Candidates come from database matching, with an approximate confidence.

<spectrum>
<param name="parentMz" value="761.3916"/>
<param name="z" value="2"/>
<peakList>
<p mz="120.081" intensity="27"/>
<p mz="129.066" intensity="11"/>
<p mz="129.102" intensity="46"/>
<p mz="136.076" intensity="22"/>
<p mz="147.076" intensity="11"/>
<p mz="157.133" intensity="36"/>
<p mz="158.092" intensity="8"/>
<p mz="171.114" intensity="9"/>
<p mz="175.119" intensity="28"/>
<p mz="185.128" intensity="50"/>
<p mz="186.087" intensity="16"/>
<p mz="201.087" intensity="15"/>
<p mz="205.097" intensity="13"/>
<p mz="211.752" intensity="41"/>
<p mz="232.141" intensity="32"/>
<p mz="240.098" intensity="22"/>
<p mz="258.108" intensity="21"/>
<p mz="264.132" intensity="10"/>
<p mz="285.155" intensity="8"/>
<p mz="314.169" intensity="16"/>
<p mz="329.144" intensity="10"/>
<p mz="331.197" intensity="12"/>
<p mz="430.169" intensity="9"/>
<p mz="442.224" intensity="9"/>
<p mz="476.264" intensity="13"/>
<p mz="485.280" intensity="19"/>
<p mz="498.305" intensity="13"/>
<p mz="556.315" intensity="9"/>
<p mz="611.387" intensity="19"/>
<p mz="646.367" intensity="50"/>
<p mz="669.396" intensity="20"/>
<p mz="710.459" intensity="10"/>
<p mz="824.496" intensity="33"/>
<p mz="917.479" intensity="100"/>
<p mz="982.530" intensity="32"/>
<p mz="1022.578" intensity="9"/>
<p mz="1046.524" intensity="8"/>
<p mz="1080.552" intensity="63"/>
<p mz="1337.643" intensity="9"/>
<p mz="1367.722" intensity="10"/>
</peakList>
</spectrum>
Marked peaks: 175.119 (y1+ +R), 232.141 (y2+ +G), 476.264 (y4+ +MI), 646.367 (y6+ +GI), 917.479 (y9+ +GVD), 1080.552 (y10+ +Y), 1337.643 (y12+ +EQ), 185.128 (b2+ +LA), 314.169 (b3+ +E), 442.224 (b4+ +Q), 1046.524 (b10+), 158.092 (y1-NH3+), 157.133 (a2+), 171.114 (int GI), 201.087 (int AE), 240.098 (int EQ-H2O), 258.108 (int EQ), 329.144 (int AEQ), 136.076 (Imm-Y)
Peptide: LAEQYGVDGIMIGR
Probability correct: 99%
Competing matches: none in contention
Elemental formula: C66H108N18O21S; Precursor mass error: +1.9 ppm; Intensity explained: 58%; Cleavages seen: 8 of 13; From protein: Probable tRNA-dihydrouridine synthase 2 (dus2, O31546); Position in protein: 220-233; Taxon: Bacillus subtilis; Precursor neutral mass: 1520.769 Da; Order taken from the database: L1-A2, G6-D8, G9-I10, M11-I12

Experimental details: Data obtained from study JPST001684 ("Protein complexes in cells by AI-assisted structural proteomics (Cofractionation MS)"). Source organism: Bacillus subtilis subsp. subtilis str. 168. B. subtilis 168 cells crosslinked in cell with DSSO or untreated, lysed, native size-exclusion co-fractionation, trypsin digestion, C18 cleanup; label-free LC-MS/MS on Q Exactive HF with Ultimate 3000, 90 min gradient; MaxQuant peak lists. The sample: strain: 168. Digestion: trypsin.